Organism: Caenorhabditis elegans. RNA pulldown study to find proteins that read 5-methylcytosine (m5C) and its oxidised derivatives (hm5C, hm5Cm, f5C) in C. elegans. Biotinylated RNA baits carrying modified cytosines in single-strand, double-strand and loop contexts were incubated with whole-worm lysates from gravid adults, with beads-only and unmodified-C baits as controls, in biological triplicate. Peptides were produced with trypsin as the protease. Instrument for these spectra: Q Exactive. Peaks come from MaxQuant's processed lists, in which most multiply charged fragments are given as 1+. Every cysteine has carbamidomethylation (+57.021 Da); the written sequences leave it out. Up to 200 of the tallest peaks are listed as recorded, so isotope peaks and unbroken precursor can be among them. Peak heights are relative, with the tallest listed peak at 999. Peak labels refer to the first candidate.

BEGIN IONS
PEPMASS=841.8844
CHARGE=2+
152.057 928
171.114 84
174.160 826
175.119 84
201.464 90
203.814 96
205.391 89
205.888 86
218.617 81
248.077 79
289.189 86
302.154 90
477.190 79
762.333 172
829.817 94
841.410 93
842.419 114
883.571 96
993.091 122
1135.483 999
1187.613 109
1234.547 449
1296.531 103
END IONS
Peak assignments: y12 1135.483, y13 1234.547, y8 762.333, b3 302.154, b2 171.114, y1 175.119
Peptide: GIMFVGCGVSGGEEGAR 0.90
PTMs: only the fixed ones | Theoretical neutral mass: 1681.7552 Da | Backbone bonds with an ion: 6 of 16 | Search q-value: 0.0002 | Precursor neutral mass: 1681.754 Da | Stretches of unproven order: G1-I2, G6-V9, S10-A16